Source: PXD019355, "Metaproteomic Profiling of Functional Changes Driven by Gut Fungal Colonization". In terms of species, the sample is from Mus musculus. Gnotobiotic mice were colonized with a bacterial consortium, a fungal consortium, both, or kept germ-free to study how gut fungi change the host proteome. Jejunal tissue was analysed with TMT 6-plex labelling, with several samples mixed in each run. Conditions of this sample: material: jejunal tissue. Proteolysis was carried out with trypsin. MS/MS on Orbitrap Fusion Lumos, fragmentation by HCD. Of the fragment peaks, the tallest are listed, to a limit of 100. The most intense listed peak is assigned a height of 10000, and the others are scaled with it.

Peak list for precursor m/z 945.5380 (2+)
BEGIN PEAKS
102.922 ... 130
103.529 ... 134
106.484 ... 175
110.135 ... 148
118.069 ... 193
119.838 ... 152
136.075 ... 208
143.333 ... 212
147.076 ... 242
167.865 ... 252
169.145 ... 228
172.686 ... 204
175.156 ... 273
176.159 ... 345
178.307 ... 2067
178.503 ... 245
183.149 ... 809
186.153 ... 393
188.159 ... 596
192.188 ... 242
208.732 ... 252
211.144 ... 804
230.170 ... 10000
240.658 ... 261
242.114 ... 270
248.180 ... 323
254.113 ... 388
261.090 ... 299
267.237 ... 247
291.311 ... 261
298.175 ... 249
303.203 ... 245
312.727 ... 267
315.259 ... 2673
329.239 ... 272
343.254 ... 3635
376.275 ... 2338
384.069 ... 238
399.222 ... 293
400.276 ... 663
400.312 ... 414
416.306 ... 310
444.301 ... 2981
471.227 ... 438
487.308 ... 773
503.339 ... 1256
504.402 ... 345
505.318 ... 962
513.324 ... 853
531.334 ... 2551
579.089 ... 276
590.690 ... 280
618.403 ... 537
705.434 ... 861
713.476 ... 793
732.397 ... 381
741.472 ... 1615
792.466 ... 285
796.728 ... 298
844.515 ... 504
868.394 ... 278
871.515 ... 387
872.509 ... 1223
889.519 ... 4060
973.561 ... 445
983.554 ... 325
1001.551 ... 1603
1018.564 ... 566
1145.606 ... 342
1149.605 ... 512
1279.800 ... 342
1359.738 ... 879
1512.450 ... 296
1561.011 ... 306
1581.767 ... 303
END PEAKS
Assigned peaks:
* 183.149 = internal PL-CO
* 211.144 = internal PL
* 230.170 = whole tag
* 261.090 = internal ME
* 298.175 = internal SPL
* 315.259 = a1
* 343.254 = b1
* 376.275 = y1
* 399.222 = internal TSPL
* 416.306 = a2
* 444.301 = b2
* 471.227 = internal PLME
* 487.308 = y2-H2O
* 503.339 = a3
* 505.318 = y2
* 513.324 = b3-H2O
* 531.334 = b3
* 618.403 = y3
* 705.434 = y4
* 713.476 = a5
* 741.472 = b5
* 792.466 = y5
* 844.515 = a6
* 871.515 = y6-H2O
* 872.509 = b6
* 889.519 = y6
* 973.561 = a7
* 1001.551 = b7
* 1018.564 = y7
* 1149.605 = y8
* 1359.738 = y10
Best match: (tmt)-ITSPLMEPSSIEK(tmt) [99%]
Bonds covered: 11 of 12; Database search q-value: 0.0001; Protein: Proteasome subunit alpha type-5 (Psma5, Q9Z2U1); Residues: 54-66; Taxon: Mus musculus; Observed mass: 1889.061 Da; Stretches of unproven order: P4-L5